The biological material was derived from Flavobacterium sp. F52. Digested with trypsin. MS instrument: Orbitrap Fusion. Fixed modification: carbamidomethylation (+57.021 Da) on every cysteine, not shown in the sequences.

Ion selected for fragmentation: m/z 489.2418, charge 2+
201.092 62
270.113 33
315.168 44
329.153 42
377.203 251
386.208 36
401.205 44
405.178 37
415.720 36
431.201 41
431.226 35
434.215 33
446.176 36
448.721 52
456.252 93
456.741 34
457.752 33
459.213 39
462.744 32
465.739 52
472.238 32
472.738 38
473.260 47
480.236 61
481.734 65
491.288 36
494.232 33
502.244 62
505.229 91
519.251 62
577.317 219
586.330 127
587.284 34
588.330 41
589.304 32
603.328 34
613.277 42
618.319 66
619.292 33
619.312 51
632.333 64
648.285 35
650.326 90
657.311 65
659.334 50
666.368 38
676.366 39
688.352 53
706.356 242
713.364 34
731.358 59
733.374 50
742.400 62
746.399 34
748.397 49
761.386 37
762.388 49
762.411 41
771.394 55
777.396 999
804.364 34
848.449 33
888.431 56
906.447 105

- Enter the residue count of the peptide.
  Residue count: 9.

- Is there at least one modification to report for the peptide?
  The answer is no.

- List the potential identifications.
  * AEAESLTEK (prob. 0.99)

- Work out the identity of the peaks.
  377.203 -> y3, 401.205 -> int AESL, 473.260 -> y4-NH3, 480.236 -> prec-H2O 2+, 577.317 -> y5, 688.352 -> y6-H2O, 706.356 -> y6, 777.396 -> y7, 888.431 -> y8-H2O, 906.447 -> y8

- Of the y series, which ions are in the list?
  y3, y5, y6, y7 and y8.

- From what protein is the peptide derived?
  Histone H1-like protein Hc1 (BB050_03243, A0A1G5JY70, Flavobacterium anhuiense), residues 17 to 25.